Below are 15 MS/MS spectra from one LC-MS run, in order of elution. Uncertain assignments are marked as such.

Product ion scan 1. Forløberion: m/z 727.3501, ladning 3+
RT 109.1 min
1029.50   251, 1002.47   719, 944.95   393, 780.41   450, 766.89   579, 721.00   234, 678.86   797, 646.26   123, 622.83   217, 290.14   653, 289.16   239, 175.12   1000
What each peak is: 175.12 (y1), 290.14 (y2), 646.26 (b6), 721.00 (precursor-NH3 3+), 766.89 (y14 2+), 944.95 (b18 2+), 1002.47 (b19 2+), 1029.50 (y10)
Best candidate: AMGRDDFSRIPNGTAGIEDR with an M+2 precursor
Reliability: low

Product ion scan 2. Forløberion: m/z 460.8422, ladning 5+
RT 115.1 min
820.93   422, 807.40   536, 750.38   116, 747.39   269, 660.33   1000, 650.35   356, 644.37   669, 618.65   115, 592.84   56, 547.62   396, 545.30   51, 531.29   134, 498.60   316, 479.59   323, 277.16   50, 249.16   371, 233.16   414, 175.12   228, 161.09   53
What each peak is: 161.09 (a2), 175.12 (y1), 479.59 (y12 3+), 498.60 (y13 3+), 547.62 (y14 3+), 592.84 (y10 2+), 618.65 (y16 3+), 650.35 (y11 2+), 747.39 (y13 2+), 820.93 (y14 2+)
Best candidate: TSGTVNVFGHDLDREPSALKR with an M+1 precursor
Reliability: fairly high
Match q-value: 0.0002

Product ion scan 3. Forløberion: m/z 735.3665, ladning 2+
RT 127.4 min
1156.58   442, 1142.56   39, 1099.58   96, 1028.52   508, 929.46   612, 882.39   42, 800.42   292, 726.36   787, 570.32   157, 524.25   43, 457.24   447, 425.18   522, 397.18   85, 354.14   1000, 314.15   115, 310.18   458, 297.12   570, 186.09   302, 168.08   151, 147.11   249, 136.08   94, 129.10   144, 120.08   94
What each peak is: 120.08 (immonium F), 129.10 (y1-H2O), 136.08 (immonium Y), 147.11 (y1), 168.08 (b2-H2O), 186.09 (b2), 297.12 (b3-NH3), 310.18 (y2), 314.15 (b3), 354.14 (b4-NH3), 425.18 (b5-NH3), 457.24 (y3), 524.25 (b6-NH3), 570.32 (y4), 726.36 (precursor-H2O 2+), 800.42 (y6), 882.39 (b9-H2O), 929.46 (y7), 1028.52 (y8), 1099.58 (y9), 1156.58 (y10)
Best candidate: QGQGAVETEIFYK
Reliability: low
Alternatives: QGQGAVETELFYK (low)
These differ only by I and L, which have the same mass.

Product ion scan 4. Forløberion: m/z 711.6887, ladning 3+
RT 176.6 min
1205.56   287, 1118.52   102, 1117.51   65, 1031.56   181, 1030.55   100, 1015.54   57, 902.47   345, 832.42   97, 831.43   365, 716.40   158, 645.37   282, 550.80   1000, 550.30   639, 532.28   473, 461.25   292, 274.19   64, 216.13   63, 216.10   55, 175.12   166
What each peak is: 175.12 (y1), 216.10 (int. SQ), 461.25 (y4), 532.28 (y5), 645.37 (y6), 716.40 (y7), 831.43 (y8), 902.47 (y9), 1015.54 (y10), 1117.51 (b10), 1118.52 (b10 isotope)
Best candidate: GMKVVEEESQLADALASAQR with an M+1 precursor
Reliability: low
Alternatives: GMKVVEQESELADALASAQR with an M+1 precursor (very low); GMKVVEEESQ(deam)LADALASAQR (very low)

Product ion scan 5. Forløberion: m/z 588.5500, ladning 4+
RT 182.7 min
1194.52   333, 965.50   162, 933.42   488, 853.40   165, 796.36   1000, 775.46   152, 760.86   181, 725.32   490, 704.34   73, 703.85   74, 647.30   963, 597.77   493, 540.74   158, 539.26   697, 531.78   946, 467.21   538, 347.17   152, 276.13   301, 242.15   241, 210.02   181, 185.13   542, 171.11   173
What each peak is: 171.11 (int. IG), 185.13 (b2), 242.15 (int. IGA), 276.13 (int. GAF), 347.17 (int. GAFA), 467.21 (y9 2+), 539.26 (y5), 540.74 (y10 2+), 597.77 (y11 2+), 647.30 (y12 2+), 703.85 (y13 2+), 725.32 (y7), 760.86 (y14 2+), 796.36 (y8), 853.40 (y16 2+), 933.42 (y9), 1194.52 (y11)
Best candidate: ALIGAFAGQNLVNFHAADGSGYR with an M+2 precursor
Reliability: high
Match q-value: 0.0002

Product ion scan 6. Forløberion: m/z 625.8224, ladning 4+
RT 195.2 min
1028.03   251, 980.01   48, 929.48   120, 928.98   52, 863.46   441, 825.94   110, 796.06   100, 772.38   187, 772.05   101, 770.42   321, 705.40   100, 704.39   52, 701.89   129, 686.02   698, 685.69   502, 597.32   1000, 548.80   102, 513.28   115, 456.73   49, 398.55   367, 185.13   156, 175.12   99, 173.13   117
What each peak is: 175.12 (y1), 185.13 (b2), 685.69 (y17 3+), 686.02 (y17 3+ isotope), 701.89 (y12 2+), 770.42 (y13 2+), 772.05 (y20 3+), 772.38 (y20 3+ isotope), 863.46 (y14 2+), 928.98 (y15 2+), 929.48 (y15 2+ isotope), 1028.03 (y17 2+)
Best candidate: IAGSDPTMWHDIFLANRDAVLR with an M+2 precursor
Reliability: fairly high
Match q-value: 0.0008

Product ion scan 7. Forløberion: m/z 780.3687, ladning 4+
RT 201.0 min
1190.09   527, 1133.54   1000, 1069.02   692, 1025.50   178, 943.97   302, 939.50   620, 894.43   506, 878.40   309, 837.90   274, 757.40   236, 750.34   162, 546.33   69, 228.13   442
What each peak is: 228.13 (b3), 546.33 (y5), 837.90 (y15 2+), 894.43 (y16 2+), 943.97 (y17 2+), 1025.50 (y18 2+), 1069.02 (y19 2+), 1133.54 (y20 2+), 1190.09 (y21 2+)
Best candidate: GVAYDTMLESYVLNSTATRHDMDSLAQK with an M+2 precursor
Reliability: fairly high
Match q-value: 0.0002

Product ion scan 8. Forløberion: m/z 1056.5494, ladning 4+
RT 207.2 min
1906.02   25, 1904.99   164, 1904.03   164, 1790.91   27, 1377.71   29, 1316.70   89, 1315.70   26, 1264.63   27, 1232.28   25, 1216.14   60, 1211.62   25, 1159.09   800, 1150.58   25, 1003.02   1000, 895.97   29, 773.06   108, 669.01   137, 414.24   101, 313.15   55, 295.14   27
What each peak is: 295.14 (int. PSQ-H2O), 313.15 (int. PSQ), 414.24 (b4), 669.01 (y19 3+), 773.06 (y22 3+), 895.97 (b17 2+), 1003.02 (y19 2+), 1150.58 (y22-NH3 2+), 1159.09 (y22 2+), 1211.62 (y11), 1790.91 (b17), 1904.03 (b18)
Best candidate: ITAQIANTGIHLEGEIELPSQPPQETAAVASQVWHTGGLR with an M+3 precursor
Reliability: low

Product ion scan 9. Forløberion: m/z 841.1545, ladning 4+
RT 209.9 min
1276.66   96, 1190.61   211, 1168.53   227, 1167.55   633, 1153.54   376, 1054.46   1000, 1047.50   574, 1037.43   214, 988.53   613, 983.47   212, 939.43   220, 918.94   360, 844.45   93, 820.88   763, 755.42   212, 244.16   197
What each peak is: 820.88 (b13 2+), 918.94 (b15 2+), 939.43 (y7), 983.47 (b16 2+), 1037.43 (y8-NH3), 1047.50 (b18 2+), 1054.46 (y8), 1153.54 (b9), 1167.55 (y9)
Best candidate: YFHDLNSYIKETEPVEAGVLDMNRYENL with an M+2 precursor
Reliability: fairly high
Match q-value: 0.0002

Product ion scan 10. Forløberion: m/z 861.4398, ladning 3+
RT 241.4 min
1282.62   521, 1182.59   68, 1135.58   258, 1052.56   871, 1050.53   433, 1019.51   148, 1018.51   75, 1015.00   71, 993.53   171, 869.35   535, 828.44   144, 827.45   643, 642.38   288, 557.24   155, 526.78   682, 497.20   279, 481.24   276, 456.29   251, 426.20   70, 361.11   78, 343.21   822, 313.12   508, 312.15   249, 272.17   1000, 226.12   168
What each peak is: 226.12 (int. PQ), 272.17 (y2), 343.21 (y3), 456.29 (y4), 526.78 (y9 2+), 642.38 (y5), 827.45 (y7), 1052.56 (y9), 1282.62 (y11)
Best candidate: GFNLDLENGLLIDDPQGQWLAPR with an M+1 precursor
Reliability: medium
Alternatives: GFNLDLEN(deam)GLLIDDPQGQWLAPR (very low)
A deamidated peptide is hard to tell from a heavier isotope of the unmodified one.

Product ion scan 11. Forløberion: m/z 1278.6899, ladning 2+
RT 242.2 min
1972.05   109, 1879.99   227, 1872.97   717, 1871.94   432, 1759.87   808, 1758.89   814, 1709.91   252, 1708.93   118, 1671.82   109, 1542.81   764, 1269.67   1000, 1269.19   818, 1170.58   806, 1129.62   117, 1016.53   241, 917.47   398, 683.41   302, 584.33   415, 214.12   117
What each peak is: 214.12 (b2), 584.33 (b5), 683.41 (b6), 917.47 (y7), 1016.53 (y8), 1129.62 (y9), 1269.19 (precursor-NH3 2+), 1542.81 (y13), 1758.89 (y15), 1871.94 (y16)
Best candidate: VNIKEVLSEGQEVIVQVEKEER with an M+2 precursor
Reliability: fairly high
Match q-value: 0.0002

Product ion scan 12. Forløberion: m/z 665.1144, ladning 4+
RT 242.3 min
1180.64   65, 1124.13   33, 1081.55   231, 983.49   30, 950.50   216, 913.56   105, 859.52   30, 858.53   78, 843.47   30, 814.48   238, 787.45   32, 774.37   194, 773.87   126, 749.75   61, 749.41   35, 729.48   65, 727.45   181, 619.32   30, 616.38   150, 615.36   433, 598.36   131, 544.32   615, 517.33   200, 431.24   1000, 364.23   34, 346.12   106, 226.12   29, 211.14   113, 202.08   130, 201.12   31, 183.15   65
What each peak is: 201.12 (int. IS), 202.08 (int. NS), 226.12 (int. PQ), 346.12 (int. TED), 431.24 (y4), 544.32 (y5), 598.36 (b5), 615.36 (y6), 843.47 (y8)
Best candidate: IKQLDPQINSFISVTEDLALGQAR with an M+1 precursor
Reliability: very low
Alternatives: IKQLDPQINSFISITDDLALGQAR with an M+1 precursor (very low)
Another sequence also explains some of the peaks.

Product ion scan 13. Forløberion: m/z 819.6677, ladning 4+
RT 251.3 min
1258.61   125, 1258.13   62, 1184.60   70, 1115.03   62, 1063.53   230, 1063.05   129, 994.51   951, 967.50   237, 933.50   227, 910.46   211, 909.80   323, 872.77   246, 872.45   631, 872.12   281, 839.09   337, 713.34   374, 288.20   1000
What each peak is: 288.20 (y2), 839.09 (y22 3+), 872.12 (y23 3+), 872.45 (y15-H2O 2+), 909.80 (y24 3+), 933.50 (y25 3+), 994.51 (y17 2+), 1063.05 (y18 2+), 1063.53 (b21-H2O 2+), 1184.60 (y21 2+), 1258.13 (y22 2+)
Best candidate: N(deam)GTTTALVFGSVHPESVNALFEEAERLDLR with an M+2 precursor
Reliability: low
Alternatives: NGTTTALVFGSVHPESVNALFEEAERLDLR with an M+3 precursor (very low); NGTTTALVFGSVHPESVDALFEEAQRLDLR with an M+3 precursor (very low)

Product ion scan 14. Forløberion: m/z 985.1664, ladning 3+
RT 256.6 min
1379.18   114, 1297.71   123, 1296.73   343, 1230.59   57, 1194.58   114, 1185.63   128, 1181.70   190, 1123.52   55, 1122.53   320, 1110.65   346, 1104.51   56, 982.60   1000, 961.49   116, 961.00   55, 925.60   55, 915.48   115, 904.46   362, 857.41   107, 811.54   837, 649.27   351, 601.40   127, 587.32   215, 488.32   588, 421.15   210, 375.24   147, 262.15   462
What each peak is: 262.15 (y2), 375.24 (y3), 421.15 (int. PYC(cam)), 488.32 (y4), 587.32 (int. PFGSVV), 601.40 (y5), 649.27 (int. PYC(cam)LD), 811.54 (y7), 915.48 (y16 2+), 925.60 (y8), 982.60 (y9), 1104.51 (b11-H2O), 1110.65 (y10), 1122.53 (b11), 1181.70 (y11), 1296.73 (y12)
Best candidate: SMPGYPFGSVVPYC(cam)LDAQGNPLILISR with an M+2 precursor
Reliability: fairly high
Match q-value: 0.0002

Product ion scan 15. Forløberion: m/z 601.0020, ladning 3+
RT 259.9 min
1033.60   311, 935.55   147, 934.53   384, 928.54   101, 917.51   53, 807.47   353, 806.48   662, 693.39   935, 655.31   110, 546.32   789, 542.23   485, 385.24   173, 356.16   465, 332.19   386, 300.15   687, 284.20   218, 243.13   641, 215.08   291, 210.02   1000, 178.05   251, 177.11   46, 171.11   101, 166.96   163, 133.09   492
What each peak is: 171.11 (int. GL), 215.08 (a2), 243.13 (int. LE), 284.20 (int. GLI), 300.15 (int. LEG), 332.19 (y3), 356.16 (b3), 542.23 (b5), 546.32 (y5), 655.31 (b6), 693.39 (y6), 806.48 (y7), 917.51 (y8-NH3), 934.53 (y8), 1033.60 (y9)
Best candidate: C(pyrocam)VLEGLIVQLFTLNAK
Reliability: medium

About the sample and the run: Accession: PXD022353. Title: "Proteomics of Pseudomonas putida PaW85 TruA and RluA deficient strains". The sample was prepared from Pseudomonas putida KT2440. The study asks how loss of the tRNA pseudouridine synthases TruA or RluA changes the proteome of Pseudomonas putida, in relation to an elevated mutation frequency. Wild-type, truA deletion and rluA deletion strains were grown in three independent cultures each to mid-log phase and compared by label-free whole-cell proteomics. Conditions of this sample: strain: PaW85 (KT2440 isogenic); material: whole cells; genotype: truA deletion; medium: M9 glucose + casamino acids; time: mid-log phase. The digesting enzyme was trypsin. Acquired on LTQ Orbitrap XL.